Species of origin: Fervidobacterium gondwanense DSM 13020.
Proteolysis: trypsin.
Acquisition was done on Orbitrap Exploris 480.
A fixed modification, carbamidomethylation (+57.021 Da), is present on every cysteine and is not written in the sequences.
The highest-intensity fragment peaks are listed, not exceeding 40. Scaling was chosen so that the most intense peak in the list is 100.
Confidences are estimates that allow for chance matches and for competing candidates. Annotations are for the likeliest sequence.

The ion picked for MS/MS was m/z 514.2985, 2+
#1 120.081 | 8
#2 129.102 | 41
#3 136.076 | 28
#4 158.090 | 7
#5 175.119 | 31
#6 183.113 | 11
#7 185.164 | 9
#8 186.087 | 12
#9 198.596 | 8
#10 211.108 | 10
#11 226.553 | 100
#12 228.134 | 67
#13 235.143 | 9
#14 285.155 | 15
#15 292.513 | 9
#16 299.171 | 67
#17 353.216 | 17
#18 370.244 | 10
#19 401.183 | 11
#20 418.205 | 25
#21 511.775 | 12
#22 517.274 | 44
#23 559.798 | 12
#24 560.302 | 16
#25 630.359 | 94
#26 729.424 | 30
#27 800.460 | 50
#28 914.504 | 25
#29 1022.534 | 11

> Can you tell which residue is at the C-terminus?
Residue: arginine (R).

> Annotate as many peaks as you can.
175.119  y1
418.205  y4
517.274  y5
630.359  y6
729.424  y7
800.460  y8
914.504  y9
228.134  b2
299.171  b3
158.090  y1-NH3
211.108  b2-NH3
186.087  internal-NA
285.155  internal-NAV

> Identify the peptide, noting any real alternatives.
INAVIVGADR 0.99

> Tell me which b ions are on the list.
b2 and b3.

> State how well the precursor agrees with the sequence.
The error is +0.2 ppm, given a calculated m/z of 514.2984.